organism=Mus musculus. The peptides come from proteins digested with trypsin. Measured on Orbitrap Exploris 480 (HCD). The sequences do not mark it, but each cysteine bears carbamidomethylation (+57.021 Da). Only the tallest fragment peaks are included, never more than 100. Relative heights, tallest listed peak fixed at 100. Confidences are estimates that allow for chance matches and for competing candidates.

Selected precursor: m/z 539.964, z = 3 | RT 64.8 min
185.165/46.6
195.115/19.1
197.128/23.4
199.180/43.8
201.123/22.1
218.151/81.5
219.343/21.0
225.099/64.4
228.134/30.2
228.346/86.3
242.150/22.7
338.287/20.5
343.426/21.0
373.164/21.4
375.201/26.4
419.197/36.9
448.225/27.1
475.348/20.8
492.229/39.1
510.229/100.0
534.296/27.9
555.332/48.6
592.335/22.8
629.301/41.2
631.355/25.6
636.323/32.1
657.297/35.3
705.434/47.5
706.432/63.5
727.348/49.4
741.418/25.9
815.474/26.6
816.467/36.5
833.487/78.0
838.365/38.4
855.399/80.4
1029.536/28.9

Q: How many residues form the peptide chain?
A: 14 residues in total.

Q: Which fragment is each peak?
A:
218.151	y2
592.335	y5
705.434	y6
833.487	y7
225.099	b2
510.229	b5
657.297	b6
201.123	y2-NH3
816.467	y7-NH3
492.229	b5-H2O
448.225	b8-H2O++
629.301	a6
534.296	precursor-NH3+++
375.201	int(LNF)

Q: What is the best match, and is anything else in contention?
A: HSGIDFKQLNFLAK
Chance of being right: 0.99

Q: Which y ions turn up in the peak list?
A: y2, y5, y6 and y7.